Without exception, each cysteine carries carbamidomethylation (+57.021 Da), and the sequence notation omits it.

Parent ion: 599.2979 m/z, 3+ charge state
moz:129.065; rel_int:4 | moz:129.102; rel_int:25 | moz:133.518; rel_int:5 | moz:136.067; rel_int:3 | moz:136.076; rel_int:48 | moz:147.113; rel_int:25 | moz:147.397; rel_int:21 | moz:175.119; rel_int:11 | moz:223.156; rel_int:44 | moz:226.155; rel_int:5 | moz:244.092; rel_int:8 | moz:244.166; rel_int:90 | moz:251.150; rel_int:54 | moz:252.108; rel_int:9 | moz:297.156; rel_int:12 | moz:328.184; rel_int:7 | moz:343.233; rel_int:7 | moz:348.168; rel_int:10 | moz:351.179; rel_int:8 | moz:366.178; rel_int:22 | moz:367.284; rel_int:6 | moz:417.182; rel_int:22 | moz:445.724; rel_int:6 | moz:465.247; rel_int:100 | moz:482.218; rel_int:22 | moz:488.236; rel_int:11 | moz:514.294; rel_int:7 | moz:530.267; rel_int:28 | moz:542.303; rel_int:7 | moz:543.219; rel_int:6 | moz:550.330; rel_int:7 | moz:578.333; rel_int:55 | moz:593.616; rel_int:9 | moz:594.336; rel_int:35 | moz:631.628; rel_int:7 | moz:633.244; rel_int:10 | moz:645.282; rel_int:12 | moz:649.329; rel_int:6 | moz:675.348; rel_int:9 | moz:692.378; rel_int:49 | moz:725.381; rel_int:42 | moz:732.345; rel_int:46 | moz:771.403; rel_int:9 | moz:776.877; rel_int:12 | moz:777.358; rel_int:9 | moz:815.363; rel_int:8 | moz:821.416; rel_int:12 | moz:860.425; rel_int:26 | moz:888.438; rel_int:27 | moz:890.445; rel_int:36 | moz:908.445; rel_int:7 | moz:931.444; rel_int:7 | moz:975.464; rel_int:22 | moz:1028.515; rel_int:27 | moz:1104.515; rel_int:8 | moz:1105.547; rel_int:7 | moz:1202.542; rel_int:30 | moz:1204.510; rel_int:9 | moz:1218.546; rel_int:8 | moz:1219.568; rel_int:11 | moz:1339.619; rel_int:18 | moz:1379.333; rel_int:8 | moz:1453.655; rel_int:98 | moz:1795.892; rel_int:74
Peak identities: y1-H2O 129.102 | imm Y 136.076 | y1 147.113 | a2 223.156 | y2-H2O 226.155 | internal NE 244.092 | y2 244.166 | b2 251.150 | internal HN 252.108 | y3 343.233 | b3-H2O 348.168 | internal HNV 351.179 | b3 366.178 | b8-H2O++ 445.724 | b4 465.247 | internal MHNV 482.218 | y8++ 488.236 | b5 578.333 | precursor-NH3+++ 593.616 | y5 594.336 | b6-NH3 675.348 | b6 692.378 | y6 725.381 | b13++ 776.877 | b7 821.416 | y7 888.438 | b8-H2O 890.445 | b8 908.445 | y8 975.464 | y9 1104.515 | b10 1202.542 | y10 1218.546 | b11 1339.619 | b12 1453.655 | precursor 1795.892
Peptide candidates: {"HLDVINESYMHNVPK": "99%"}
PTMs: none
Monoisotopic mass: 1794.8723 Da
Error: -0.2 ppm
Matched intensity: 75%
Bond coverage: 13 of 14

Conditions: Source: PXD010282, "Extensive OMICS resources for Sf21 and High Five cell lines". Species listed for the study: Spodoptera frugiperda and Trichoplusia ni. Protein digestion was performed with trypsin. Fragments with a clear isotope pattern were recalculated as singly charged ions.